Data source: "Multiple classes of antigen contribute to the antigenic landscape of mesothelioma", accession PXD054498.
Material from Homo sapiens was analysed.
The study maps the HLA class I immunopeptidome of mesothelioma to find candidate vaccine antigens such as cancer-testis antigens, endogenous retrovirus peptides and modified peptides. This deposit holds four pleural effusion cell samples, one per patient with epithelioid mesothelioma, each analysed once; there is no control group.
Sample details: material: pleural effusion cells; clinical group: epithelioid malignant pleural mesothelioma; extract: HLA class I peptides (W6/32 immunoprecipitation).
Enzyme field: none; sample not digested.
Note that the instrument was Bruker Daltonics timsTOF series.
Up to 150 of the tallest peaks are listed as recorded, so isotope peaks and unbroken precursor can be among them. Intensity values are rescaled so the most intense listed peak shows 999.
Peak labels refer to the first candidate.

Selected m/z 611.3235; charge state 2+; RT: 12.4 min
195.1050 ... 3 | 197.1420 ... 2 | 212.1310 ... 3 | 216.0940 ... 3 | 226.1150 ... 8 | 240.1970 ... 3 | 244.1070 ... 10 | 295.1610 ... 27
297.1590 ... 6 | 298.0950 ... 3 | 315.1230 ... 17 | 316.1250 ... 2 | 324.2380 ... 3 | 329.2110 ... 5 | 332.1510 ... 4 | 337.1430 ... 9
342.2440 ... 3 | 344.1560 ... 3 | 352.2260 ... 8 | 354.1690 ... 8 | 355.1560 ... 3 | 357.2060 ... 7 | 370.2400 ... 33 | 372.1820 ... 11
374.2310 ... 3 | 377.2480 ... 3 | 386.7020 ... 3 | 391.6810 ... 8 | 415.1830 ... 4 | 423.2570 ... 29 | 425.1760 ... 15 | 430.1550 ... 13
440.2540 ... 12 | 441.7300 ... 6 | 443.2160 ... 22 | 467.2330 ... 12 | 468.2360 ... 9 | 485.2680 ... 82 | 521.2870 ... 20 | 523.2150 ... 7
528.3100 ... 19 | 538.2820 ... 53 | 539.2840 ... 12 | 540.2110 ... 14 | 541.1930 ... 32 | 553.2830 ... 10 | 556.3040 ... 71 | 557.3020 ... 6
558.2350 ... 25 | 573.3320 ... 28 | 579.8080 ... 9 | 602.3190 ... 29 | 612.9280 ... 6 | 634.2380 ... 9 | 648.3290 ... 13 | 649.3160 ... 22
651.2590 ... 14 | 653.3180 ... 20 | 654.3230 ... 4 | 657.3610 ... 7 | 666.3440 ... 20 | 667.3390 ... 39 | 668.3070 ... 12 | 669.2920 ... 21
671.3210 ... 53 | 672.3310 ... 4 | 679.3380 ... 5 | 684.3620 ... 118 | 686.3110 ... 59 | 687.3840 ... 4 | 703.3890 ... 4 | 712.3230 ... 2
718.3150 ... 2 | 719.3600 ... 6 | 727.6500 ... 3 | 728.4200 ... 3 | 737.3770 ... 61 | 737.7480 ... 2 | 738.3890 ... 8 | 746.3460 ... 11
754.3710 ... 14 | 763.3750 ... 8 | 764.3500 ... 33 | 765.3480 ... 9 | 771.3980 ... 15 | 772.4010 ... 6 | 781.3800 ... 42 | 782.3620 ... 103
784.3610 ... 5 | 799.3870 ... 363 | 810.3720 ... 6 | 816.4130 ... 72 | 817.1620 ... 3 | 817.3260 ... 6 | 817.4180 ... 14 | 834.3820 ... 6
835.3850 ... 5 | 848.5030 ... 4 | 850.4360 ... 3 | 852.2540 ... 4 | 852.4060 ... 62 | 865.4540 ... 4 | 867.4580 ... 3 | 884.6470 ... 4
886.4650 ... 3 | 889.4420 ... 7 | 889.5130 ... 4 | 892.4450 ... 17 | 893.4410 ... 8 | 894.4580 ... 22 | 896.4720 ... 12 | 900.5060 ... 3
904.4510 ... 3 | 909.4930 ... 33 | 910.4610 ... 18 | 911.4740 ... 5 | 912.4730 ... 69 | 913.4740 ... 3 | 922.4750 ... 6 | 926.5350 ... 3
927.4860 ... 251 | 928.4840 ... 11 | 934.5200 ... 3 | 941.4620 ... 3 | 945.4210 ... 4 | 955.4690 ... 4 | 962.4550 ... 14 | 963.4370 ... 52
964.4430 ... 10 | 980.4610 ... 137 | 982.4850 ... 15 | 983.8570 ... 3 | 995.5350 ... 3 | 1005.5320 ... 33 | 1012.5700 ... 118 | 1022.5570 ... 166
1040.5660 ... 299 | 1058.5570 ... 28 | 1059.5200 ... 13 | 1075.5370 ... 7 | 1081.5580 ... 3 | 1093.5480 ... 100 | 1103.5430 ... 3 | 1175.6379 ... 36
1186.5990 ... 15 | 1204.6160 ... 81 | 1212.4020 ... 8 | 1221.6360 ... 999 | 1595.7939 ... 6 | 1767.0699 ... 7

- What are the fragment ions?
  y2 = 295.1610 | QDA internal = 315.1230 | QDA internal isotope = 316.1250 | a3 = 342.2440 | DKL internal = 357.2060 | b3 = 370.2400 | QDK internal = 372.1820 | b7-NH3²⁺ = 391.6810 | y3 = 423.2570 | DAQD internal = 430.1550 | AQDK internal = 443.2160 | b4 = 485.2680 | a5 = 528.3100 | y4 = 538.2820 | y4 isotope = 539.2840 | b5 = 556.3040 | b5 isotope = 557.3020 | prec-H2O²⁺ = 602.3190 | y5-H2O = 648.3290 | y5-NH3 = 649.3160 | y5 = 666.3440 | b6-NH3 = 667.3390 | b6 = 684.3620 | y6-H2O = 719.3600 | y6 = 737.3770 | y6 isotope = 738.3890 | a7 = 771.3980 | a7 isotope = 772.4010 | b7-H2O = 781.3800 | b7-NH3 = 782.3620 | b7 = 799.3870 | y7 = 852.4060 | b8-NH3 = 910.4610 | b8-NH3 isotope = 911.4740 | b8 = 927.4860 | b8 isotope = 928.4840 | y8-H2O = 962.4550 | y8-NH3 = 963.4370 | y8-NH3 isotope = 964.4430 | y8 = 980.4610 | a9 = 1012.5700 | b9-H2O = 1022.5570 | b9 = 1040.5660 | y9-H2O = 1075.5370 | y9 = 1093.5480 | prec = 1221.6360

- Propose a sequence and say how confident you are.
  KIQDAQDKLY (0.99)

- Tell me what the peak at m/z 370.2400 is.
  Identity of m/z 370.2400: b3 - the first 3 residues (KIQ), charge 1+.